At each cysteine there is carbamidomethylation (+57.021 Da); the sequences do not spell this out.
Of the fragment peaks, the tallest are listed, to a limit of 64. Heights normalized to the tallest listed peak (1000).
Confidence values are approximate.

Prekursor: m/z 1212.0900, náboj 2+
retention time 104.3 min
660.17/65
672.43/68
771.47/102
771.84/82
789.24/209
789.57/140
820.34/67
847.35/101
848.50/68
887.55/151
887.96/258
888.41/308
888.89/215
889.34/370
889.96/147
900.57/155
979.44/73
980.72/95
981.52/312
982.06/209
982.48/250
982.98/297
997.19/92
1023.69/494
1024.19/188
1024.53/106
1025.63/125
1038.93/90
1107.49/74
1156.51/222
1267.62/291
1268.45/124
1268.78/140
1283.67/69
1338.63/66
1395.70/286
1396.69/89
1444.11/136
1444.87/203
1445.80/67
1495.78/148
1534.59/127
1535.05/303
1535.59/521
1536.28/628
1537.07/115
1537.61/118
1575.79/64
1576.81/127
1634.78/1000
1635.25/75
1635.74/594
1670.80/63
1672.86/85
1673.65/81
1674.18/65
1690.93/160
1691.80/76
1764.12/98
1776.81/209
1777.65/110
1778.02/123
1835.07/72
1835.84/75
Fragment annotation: {"b7": 660.17, "b8-H2O": 771.47, "b8": 789.24, "b13": 1156.51, "y10": 1267.62, "y10 13C": 1268.45, "y11": 1338.63, "y12": 1395.70, "y12 13C": 1396.69, "y14": 1537.61, "y15": 1634.78}
Matches:
#1 FIDAAAAEPAAGAPYLLEENYAR: 90%
Elemental formula: C110H163N27O35
Share of listed intensity explained: 22%
Protein: DUF3419 family protein (AB1Y20_011509, A0AB34IK01)
Residues: 271-293

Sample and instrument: The sample derives from Prymnesium parvum. Sample details: strain: 12B1; material: lyophilized cell pellet; extract: tryptic peptides (urea/SDS lysate). The peptides come from proteins digested with trypsin. Setup: Orbitrap Fusion, CID. Fragment masses are of low resolution, good to about 0.5 m/z.